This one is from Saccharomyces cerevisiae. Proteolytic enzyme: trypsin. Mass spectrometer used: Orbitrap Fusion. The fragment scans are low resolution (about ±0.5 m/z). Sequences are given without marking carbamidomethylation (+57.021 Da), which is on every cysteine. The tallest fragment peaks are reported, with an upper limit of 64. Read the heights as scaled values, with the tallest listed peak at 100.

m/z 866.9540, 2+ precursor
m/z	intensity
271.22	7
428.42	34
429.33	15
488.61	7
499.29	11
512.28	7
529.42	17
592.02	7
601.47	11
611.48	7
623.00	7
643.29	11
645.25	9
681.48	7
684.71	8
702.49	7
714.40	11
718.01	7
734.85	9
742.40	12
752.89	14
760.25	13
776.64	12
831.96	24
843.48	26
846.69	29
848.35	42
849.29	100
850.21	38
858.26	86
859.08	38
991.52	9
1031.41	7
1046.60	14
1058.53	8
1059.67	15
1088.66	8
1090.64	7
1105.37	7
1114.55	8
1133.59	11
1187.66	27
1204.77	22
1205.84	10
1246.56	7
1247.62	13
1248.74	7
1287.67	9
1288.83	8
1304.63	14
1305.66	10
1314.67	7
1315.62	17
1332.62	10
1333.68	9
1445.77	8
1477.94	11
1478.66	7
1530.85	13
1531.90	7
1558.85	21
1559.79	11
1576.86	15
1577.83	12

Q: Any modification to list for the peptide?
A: Negative.

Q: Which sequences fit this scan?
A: RVGSENVECTISILR - 0.99

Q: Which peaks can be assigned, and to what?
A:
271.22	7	y2-NH3
428.42	34	?
429.33	15	?
488.61	7	y4
499.29	11	?
512.28	7	b5-NH3
529.42	17	b5
592.02	7	?
601.47	11	y5
611.48	7	?
623.00	7	?
643.29	11	b6
645.25	9	?
681.48	7	?
684.71	8	y6-H2O
702.49	7	y6
714.40	11	?
718.01	7	?
734.85	9	?
742.40	12	b7
752.89	14	?
760.25	13	?
776.64	12	?
831.96	24	?
843.48	26	a8
846.69	29	?
848.35	42	?
849.29	100	?
850.21	38	?
858.26	86	prec-H2O++
859.08	38	?
991.52	9	y8
1031.41	7	b9
1046.60	14	?
1058.53	8	?
1059.67	15	?
1088.66	8	?
1090.64	7	y9
1105.37	7	?
1114.55	8	b10-H2O
1133.59	11	?
1187.66	27	y10-NH3
1204.77	22	y10
1205.84	10	y10 M+1
1246.56	7	?
1247.62	13	?
1248.74	7	?
1287.67	9	?
1288.83	8	?
1304.63	14	?
1305.66	10	?
1314.67	7	b12-H2O
1315.62	17	b12-NH3 or y11-H2O
1332.62	10	b12
1333.68	9	?
1445.77	8	b13
1477.94	11	y13
1478.66	7	?
1530.85	13	a14
1531.90	7	?
1558.85	21	b14
1559.79	11	b14 M+1
1576.86	15	y14
1577.83	12	y14 M+1

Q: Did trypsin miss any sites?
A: Yes: after R1 (1 in all).

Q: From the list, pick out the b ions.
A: b5, b6, b7, b9, b12, b13 and b14.

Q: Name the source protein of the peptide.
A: Transcription regulatory protein SNF12 (SNF12, P53628), residues 285 to 299.

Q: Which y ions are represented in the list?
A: y4, y5, y6, y8, y9, y10, y13 and y14.